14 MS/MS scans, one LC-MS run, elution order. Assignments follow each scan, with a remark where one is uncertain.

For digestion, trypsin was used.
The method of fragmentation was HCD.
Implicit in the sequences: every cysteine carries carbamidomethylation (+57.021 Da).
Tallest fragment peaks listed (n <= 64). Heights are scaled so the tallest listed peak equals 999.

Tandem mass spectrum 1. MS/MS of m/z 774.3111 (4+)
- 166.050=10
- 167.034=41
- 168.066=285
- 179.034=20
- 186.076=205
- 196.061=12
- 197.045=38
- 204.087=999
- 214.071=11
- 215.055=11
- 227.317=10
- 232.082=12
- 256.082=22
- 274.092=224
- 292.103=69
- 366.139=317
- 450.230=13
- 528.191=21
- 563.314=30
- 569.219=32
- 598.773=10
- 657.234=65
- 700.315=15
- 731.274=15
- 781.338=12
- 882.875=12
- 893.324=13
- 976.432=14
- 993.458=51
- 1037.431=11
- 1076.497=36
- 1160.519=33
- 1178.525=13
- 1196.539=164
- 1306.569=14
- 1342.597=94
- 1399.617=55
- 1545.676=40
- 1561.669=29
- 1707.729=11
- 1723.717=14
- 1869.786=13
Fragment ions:
y4	450.23
y5 +I	563.31
HexNAc-2H2O oxonium	168.07
HexNAc-H2O oxonium	186.08
HexNAc oxonium	204.09
NeuAc-H2O oxonium	274.09
NeuAc oxonium	292.10
HexHexNAc oxonium	366.14
Hex2HexNAc oxonium	528.19
Y1^2+	598.77
HexHexNAcNeuAc oxonium	657.23
Y2^2+	700.32
Y3^2+	781.34
Y0	993.46
Y1	1196.54
Y1+Fuc	1342.60
Y2	1399.62
Y2+Fuc	1545.68
Y3	1561.67
Y4	1723.72
Candidate peptides: {"N[Glycan:HexNAc5Hex4Fuc1NeuAc1]NSDISSTR": "90%"}
Elemental formula: C118H196N20O75 | Error: +0.5 ppm | Order not shown by the fragments: N1-D4, S6-R9

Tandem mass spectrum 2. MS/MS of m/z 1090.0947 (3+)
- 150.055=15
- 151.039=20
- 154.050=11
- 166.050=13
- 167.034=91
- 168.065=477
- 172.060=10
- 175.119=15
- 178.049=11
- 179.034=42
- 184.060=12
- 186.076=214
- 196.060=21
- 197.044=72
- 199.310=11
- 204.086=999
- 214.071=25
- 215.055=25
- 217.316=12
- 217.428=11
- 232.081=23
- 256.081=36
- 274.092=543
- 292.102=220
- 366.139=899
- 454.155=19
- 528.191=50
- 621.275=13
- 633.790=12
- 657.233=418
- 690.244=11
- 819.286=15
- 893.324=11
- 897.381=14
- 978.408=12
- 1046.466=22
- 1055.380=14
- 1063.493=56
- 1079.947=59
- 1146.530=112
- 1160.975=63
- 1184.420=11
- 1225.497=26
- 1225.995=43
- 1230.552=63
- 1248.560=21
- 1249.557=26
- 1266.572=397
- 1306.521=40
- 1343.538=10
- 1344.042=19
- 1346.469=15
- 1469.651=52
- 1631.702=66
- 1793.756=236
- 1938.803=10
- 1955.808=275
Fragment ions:
y1 +R	175.12
y5	621.28
HexNAc-2H2O oxonium	168.07
HexNAc-H2O oxonium	186.08
HexNAc oxonium	204.09
NeuAc-H2O oxonium	274.09
NeuAc oxonium	292.10
HexHexNAc oxonium	366.14
Hex2HexNAc oxonium	528.19
Y1^2+	633.79
HexHexNAcNeuAc oxonium	657.23
Y4^2+	897.38
Y5^2+	978.41
Y0	1063.49
Y1	1266.57
Y2	1469.65
Y3	1631.70
Y4	1793.76
Y5	1955.81
Candidate peptides: {"N[Glycan:HexNAc4Hex5NeuAc2]GTAVCATNR": "90%"}
Elemental formula: C124H206N22O77S | Error: +0.7 ppm | Order not shown by the fragments: N1-V5, C6-N9

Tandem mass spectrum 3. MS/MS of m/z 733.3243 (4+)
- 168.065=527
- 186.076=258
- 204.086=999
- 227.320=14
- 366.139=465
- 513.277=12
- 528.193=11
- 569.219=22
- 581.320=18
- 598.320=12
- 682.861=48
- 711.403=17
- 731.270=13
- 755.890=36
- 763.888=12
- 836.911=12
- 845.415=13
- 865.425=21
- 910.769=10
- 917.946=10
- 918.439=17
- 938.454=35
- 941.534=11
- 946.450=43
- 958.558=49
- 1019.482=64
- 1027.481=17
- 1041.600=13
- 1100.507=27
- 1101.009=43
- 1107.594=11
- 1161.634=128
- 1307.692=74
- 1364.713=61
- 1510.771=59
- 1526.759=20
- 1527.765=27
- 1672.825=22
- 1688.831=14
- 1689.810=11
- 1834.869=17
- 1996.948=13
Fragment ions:
b6	598.32
b7 +I	711.40
HexNAc-2H2O oxonium	168.07
HexNAc-H2O oxonium	186.08
HexNAc oxonium	204.09
HexHexNAc oxonium	366.14
Hex2HexNAc oxonium	528.19
Y1^2+	581.32
Y2^2+	682.86
Y2+Fuc^2+	755.89
Y3^2+	763.89
Y0	958.56
Y1	1161.63
Y1+Fuc	1307.69
Y2	1364.71
Y2+Fuc	1510.77
Y3	1526.76
Y4	1688.83
Y3 iso1	1527.77
Candidate peptides: {"TPLTAN[Glycan:HexNAc5Hex5Fuc1]ITK": "90%"}
Elemental formula: C118H200N16O68 | Error: -0.1 ppm | Order not shown by the fragments: T1-N6, T8-K9

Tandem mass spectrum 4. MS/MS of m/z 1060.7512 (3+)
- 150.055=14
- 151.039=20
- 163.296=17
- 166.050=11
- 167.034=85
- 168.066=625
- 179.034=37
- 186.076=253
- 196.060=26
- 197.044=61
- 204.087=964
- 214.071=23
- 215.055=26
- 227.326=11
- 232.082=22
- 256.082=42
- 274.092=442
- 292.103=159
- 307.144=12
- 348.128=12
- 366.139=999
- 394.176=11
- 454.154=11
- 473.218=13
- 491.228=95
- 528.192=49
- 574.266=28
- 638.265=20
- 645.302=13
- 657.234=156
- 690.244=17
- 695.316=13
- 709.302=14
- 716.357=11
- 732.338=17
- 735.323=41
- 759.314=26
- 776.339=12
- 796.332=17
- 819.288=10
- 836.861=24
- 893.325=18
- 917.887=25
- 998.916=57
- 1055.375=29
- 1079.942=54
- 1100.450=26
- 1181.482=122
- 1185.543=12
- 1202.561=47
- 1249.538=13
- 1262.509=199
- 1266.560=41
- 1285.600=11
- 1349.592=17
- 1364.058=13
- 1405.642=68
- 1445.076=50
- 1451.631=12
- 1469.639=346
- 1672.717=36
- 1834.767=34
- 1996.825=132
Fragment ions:
y2 +CK	307.14
y3 +S	394.18
y4 +P	491.23
y5 +M[Oxidation]	638.27
y6 +A	709.30
y7 +S	796.33
b7	776.34
y4-H2O	473.22
y5-CH4SO	574.27
y6-CH4SO	645.30
y7-CH4SO	732.34
b7-NH3	759.31
HexNAc-2H2O oxonium	168.07
HexNAc-H2O oxonium	186.08
HexNAc oxonium	204.09
NeuAc-H2O oxonium	274.09
NeuAc oxonium	292.10
HexHexNAc oxonium	366.14
Hex2HexNAc oxonium	528.19
HexHexNAcNeuAc oxonium	657.23
Y1^2+	735.32
Y2^2+	836.86
Y3^2+	917.89
Y4^2+	998.92
Y5^2+	1079.94
Y0	1266.56
Y1	1469.64
Y2	1672.72
Y3	1834.77
Y4	1996.83
Candidate peptides: {"LGN[Glycan:HexNAc4Hex5NeuAc1]WSAM[Oxidation]PSCK": "90%"}
Elemental formula: C126H202N20O70S2 | Error: +0.5 ppm | Order not shown by the fragments: L1-W4, C10-K11

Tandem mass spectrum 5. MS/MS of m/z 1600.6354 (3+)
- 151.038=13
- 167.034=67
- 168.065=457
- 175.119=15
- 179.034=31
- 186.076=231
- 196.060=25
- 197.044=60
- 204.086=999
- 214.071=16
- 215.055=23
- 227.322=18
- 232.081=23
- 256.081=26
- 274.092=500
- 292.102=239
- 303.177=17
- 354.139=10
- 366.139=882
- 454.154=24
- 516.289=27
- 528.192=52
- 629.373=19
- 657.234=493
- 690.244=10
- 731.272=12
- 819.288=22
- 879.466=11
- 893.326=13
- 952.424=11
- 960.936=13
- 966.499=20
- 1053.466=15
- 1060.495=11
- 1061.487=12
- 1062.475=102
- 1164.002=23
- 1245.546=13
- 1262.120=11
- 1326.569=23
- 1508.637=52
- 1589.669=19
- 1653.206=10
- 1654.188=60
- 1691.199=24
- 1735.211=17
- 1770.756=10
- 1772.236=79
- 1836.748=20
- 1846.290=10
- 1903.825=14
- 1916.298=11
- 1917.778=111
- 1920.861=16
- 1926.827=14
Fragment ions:
y1 +R	175.12
y2 +Q	303.18
y4 +NV	516.29
y5 +L	629.37
y7 +SY	879.47
y8 +S	966.50
b3-NH3	354.14
HexNAc-2H2O oxonium	168.07
HexNAc-H2O oxonium	186.08
HexNAc oxonium	204.09
NeuAc-H2O oxonium	274.09
NeuAc oxonium	292.10
HexHexNAc oxonium	366.14
Hex2HexNAc oxonium	528.19
HexHexNAcNeuAc oxonium	657.23
Y0^2+	960.94
Y1^2+	1062.48
Y0	1920.86
Candidate peptides: {"QNQCFYNSSYLNVQR with an N-glycan of about 2879 Da, composition not settled": "90%"}

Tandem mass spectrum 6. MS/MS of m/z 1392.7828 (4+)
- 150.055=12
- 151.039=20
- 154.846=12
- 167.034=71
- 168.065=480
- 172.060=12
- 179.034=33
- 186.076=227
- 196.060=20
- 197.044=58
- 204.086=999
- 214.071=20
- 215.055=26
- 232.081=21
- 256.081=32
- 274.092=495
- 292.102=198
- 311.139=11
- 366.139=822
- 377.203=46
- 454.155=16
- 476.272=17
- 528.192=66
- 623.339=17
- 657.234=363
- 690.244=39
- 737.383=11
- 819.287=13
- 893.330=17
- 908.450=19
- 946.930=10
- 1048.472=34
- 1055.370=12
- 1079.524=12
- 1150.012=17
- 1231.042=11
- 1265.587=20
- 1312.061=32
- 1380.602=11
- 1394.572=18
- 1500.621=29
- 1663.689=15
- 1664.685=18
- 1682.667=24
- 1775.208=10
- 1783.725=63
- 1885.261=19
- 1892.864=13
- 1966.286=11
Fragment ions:
y3 +TEK	377.20
y4 +V	476.27
y5 +F	623.34
y6 +N	737.38
y8 +GN	908.45
y14	1500.62
y15 +Y	1663.69
b2 +YF	311.14
b14-H2O	1682.67
HexNAc-2H2O oxonium	168.07
HexNAc-H2O oxonium	186.08
HexNAc oxonium	204.09
NeuAc-H2O oxonium	274.09
NeuAc oxonium	292.10
HexHexNAc oxonium	366.14
Hex2HexNAc oxonium	528.19
HexHexNAcNeuAc oxonium	657.23
Y1^2+	1783.73
Y2^2+	1885.26
Y3^2+	1966.29
y15 iso1	1664.69
Candidate peptides: {"YFYN[Glycan:HexNAc4Hex5NeuAc2]GTSMACETFQYGGCM[Oxidation]GNGNNFVTEK": "90%"}
Elemental formula: C228H339N43O110S4 | Error: -2.1 ppm | Order not shown by the fragments: Y1-F2, Y3-Q14, G16-N21, G22-N23, T27-K29

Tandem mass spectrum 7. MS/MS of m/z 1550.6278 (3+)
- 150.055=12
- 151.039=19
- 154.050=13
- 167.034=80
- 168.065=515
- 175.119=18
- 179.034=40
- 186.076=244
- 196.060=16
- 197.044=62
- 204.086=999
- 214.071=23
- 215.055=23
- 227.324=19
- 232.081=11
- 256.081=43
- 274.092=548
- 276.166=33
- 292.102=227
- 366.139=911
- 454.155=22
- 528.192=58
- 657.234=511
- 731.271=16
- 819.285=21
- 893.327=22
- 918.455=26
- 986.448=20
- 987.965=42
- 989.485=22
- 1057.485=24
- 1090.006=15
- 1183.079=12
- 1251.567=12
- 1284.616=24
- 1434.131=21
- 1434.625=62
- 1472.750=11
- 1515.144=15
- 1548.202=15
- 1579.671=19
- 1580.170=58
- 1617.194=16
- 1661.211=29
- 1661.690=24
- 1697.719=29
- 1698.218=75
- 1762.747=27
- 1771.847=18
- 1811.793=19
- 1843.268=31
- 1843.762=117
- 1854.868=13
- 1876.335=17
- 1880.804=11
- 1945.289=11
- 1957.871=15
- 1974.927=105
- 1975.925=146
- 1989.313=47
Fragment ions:
y1 +R	175.12
y2 +T	276.17
b8	986.45
b9 +A	1057.49
HexNAc-2H2O oxonium	168.07
HexNAc-H2O oxonium	186.08
HexNAc oxonium	204.09
NeuAc-H2O oxonium	274.09
NeuAc oxonium	292.10
HexHexNAc oxonium	366.14
Hex2HexNAc oxonium	528.19
HexHexNAcNeuAc oxonium	657.23
Y1^2+	987.97
Y4^2+	1251.57
Y0	1771.85
Y1	1974.93
Y1 iso1	1975.93
Candidate peptides: {"VCQDCPLLAPLNDTR, glycosylated (about 2878 Da of glycan, composition uncertain)": "90%"}

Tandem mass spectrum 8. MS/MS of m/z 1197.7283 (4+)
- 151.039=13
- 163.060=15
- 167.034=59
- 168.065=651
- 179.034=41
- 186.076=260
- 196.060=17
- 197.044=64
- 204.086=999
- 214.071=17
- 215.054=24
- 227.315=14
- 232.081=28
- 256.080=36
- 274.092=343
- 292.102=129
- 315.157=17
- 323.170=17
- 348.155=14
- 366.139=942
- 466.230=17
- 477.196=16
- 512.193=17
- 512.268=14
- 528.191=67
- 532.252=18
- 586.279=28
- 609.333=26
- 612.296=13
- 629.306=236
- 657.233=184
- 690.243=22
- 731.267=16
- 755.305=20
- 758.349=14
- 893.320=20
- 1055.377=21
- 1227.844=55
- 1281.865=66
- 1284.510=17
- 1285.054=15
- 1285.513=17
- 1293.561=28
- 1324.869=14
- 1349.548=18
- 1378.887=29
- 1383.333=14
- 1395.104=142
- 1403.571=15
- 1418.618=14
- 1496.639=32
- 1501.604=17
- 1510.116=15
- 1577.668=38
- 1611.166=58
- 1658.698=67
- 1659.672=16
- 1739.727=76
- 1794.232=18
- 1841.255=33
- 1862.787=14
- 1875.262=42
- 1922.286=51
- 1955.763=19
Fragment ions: -
Candidate peptides: unidentified

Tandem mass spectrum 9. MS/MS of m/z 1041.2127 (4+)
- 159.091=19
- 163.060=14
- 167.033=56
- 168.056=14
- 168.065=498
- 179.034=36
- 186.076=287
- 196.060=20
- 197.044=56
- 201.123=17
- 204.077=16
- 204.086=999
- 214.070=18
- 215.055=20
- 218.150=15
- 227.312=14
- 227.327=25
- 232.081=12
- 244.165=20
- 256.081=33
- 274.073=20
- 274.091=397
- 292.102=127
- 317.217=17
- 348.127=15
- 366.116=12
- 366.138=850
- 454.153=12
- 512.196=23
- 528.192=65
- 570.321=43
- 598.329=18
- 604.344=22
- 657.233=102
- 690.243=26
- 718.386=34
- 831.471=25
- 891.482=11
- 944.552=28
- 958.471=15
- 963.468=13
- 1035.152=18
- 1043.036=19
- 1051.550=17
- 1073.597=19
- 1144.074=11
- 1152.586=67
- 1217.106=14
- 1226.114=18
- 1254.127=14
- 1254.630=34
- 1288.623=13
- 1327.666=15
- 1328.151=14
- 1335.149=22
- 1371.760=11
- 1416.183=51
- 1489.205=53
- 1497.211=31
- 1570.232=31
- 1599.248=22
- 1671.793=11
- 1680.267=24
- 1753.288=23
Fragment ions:
y2 +AK	218.15
y3 +V	317.22
y5 +TW	604.34
y6 +N	718.39
y7 +I	831.47
y8 +L	944.55
y9 +E	1073.60
y12 +ANL	1371.76
y2-NH3	201.12
HexNAc-2H2O oxonium	168.07
HexNAc-H2O oxonium	186.08
HexNAc oxonium	204.09
NeuAc-H2O oxonium	274.09
NeuAc oxonium	292.10
HexHexNAc oxonium	366.14
HexHexNAcFuc oxonium	512.20
Hex2HexNAc oxonium	528.19
HexHexNAcNeuAc oxonium	657.23
Y1^2+	1152.59
Y2^2+	1254.13
Y3^2+	1335.15
Y4^2+	1416.18
Y5^2+	1497.21
immonium W	159.09
Y2^2+ iso1	1254.63
Candidate peptides: {"VLSN[Glycan:HexNAc4Hex5Fuc1NeuAc1]NSDANLELINTWVAK picked at isotope +1": "90%"}
Elemental formula: C171H278N30O88 | Order not shown by the fragments: V1-D7, A8-L10, T15-W16, A18-K19

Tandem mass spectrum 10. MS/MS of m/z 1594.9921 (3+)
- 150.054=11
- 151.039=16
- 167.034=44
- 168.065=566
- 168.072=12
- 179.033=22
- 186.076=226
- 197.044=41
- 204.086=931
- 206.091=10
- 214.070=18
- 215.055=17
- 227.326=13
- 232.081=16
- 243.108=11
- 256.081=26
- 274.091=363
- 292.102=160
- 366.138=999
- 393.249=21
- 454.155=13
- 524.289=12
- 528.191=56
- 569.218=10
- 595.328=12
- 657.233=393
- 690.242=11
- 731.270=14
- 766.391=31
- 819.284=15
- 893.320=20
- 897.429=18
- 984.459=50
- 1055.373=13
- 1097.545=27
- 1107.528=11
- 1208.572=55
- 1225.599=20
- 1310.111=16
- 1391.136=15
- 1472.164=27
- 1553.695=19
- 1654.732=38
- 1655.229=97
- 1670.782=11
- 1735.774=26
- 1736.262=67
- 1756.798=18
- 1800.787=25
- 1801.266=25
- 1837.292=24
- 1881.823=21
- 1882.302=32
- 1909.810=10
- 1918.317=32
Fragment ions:
y3 +FVK	393.25
y4 +M	524.29
y5 +A	595.33
y7 +GN	766.39
y8 +M	897.43
y9 +S	984.46
y10 +L	1097.55
y11 +Q	1225.60
y16	1756.80
y11-NH3	1208.57
HexNAc-2H2O oxonium	168.07
HexNAc-H2O oxonium	186.08
HexNAc oxonium	204.09
NeuAc-H2O oxonium	274.09
NeuAc oxonium	292.10
HexHexNAc oxonium	366.14
Hex2HexNAc oxonium	528.19
HexHexNAcNeuAc oxonium	657.23
Y2^2+	1310.11
Y3^2+	1391.14
Y4^2+	1472.16
int NQ	243.11
Candidate peptides: {"TLN[Glycan:HexNAc5Hex6NeuAc2]QSSDELQLSMGNAMFVK": "90%"}
Elemental formula: C191H312N32O104S2 | Error: -0.1 ppm | Order not shown by the fragments: T1-Q4, S5-L9, G14-N15, F18-K20

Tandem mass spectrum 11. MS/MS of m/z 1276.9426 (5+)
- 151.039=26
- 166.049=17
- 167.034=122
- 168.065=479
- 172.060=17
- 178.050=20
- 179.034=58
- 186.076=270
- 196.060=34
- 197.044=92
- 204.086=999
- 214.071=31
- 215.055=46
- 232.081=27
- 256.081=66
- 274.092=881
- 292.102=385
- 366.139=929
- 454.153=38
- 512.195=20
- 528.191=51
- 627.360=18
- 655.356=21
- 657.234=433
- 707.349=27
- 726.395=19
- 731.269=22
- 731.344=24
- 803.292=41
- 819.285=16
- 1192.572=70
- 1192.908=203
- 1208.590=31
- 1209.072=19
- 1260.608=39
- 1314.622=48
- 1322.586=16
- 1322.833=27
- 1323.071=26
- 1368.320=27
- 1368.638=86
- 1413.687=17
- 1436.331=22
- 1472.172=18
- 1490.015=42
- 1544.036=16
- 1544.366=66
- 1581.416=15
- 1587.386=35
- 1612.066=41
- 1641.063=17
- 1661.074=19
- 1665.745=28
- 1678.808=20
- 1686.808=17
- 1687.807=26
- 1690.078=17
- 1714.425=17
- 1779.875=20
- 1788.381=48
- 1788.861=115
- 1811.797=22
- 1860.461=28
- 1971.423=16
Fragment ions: -
Candidate peptides: unknown

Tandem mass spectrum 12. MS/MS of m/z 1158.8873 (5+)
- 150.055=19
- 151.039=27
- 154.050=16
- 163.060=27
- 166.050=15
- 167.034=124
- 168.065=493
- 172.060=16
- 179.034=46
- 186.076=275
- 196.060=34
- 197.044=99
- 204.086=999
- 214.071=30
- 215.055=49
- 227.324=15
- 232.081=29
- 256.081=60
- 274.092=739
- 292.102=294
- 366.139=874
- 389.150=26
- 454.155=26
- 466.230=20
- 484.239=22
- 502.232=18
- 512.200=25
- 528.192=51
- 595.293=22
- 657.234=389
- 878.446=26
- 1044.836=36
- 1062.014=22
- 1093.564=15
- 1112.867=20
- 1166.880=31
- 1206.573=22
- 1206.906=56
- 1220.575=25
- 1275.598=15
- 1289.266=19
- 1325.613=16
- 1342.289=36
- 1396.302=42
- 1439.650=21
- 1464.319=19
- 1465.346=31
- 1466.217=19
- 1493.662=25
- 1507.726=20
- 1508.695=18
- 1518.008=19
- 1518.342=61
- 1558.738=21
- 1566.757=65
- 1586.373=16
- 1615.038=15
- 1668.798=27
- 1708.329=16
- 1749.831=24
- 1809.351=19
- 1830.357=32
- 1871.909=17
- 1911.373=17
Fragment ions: -
Candidate peptides: unassigned

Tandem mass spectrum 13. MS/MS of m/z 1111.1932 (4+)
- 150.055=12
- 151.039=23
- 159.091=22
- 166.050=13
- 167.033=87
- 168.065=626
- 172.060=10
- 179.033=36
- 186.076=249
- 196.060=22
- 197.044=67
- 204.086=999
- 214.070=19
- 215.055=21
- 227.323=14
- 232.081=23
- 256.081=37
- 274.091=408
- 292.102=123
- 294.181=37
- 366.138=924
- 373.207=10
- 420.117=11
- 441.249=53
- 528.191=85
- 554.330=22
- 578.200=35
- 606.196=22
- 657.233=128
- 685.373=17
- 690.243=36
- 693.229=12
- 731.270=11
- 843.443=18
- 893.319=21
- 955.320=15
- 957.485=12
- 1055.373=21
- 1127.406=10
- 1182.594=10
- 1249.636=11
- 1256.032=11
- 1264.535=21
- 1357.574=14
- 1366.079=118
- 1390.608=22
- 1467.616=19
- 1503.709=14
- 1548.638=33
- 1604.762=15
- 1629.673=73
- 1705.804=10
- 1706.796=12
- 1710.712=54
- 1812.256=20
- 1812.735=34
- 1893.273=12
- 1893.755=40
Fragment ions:
y2 +FK	294.18
y3 +F	441.25
y4 +L	554.33
y5 +M	685.37
y7 +GT	843.44
y8 +N	957.49
b4	420.12
b5 +W	606.20
b6 +S	693.23
b8 +FD	955.32
b10 +AT	1127.41
a5	578.20
HexNAc-2H2O oxonium	168.07
HexNAc-H2O oxonium	186.08
HexNAc oxonium	204.09
NeuAc-H2O oxonium	274.09
NeuAc oxonium	292.10
HexHexNAc oxonium	366.14
Hex2HexNAc oxonium	528.19
HexHexNAcNeuAc oxonium	657.23
Y0^2+	1264.54
Y1^2+	1366.08
Y2^2+	1467.62
Y3^2+	1548.64
Y4^2+	1629.67
immonium W	159.09
Candidate peptides: {"CSDGWSFDATTLDDN[Glycan:HexNAc4Hex5NeuAc1]GTMLFFK": "90%"}
Elemental formula: C184H277N31O91S2 | Error: -0.1 ppm | Order not shown by the fragments: C1-G4, F7-D8, A9-T10, T11-D14, G16-T17, F21-K22

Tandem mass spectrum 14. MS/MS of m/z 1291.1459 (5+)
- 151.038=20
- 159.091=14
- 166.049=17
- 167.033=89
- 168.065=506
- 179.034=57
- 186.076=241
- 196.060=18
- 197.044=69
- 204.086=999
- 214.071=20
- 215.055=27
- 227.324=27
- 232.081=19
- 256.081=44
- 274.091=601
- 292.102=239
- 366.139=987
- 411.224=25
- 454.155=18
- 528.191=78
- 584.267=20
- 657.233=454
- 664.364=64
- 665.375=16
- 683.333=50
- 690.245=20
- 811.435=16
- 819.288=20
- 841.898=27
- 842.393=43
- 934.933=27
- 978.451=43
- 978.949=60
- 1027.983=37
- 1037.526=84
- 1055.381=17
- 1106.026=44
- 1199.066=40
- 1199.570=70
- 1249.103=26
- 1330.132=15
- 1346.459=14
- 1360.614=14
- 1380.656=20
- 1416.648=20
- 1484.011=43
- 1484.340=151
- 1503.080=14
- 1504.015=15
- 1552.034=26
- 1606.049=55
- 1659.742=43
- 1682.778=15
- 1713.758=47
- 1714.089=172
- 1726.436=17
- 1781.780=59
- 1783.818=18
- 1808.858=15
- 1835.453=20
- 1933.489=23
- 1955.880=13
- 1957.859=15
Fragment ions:
y3 +YTK	411.22
y6 +PGV	664.36
y7 +F	811.44
y9 +PE	1037.53
y15	1682.78
y15^2+	841.90
y16^2+ +W	934.93
y17 +S	1955.88
y17^2+	978.45
y18^2+ +V	1027.98
y20^2+ +GV	1106.03
y21^2+ +W	1199.07
y23^2+ +YV	1330.13
y24^2+ +T	1380.66
b7	584.27
b8 +V	683.33
HexNAc-2H2O oxonium	168.07
HexNAc-H2O oxonium	186.08
HexNAc oxonium	204.09
NeuAc-H2O oxonium	274.09
NeuAc oxonium	292.10
HexHexNAc oxonium	366.14
Hex2HexNAc oxonium	528.19
HexHexNAcNeuAc oxonium	657.23
Y1^3+	1484.01
Y4^3+	1659.74
Y5^3+	1713.76
immonium W	159.09
y15^2+ iso1	842.39
y17^2+ iso1	978.95
y21^2+ iso1	1199.57
Y1^3+ iso1	1484.34
Y5^3+ iso1	1714.09
Candidate peptides: {"GDSGGPLVCMDANN[Glycan:HexNAc4Hex5NeuAc2]VTYVWGVVSWGENCGKPEFPGVYTK": "90%"}
Elemental formula: C272H412N54O120S3 | Error: -0.4 ppm | Order not shown by the fragments: G1-L7, C9-V15, Y17-V18, G20-V21, G25-K30, P31-E32, P34-V36, Y37-K39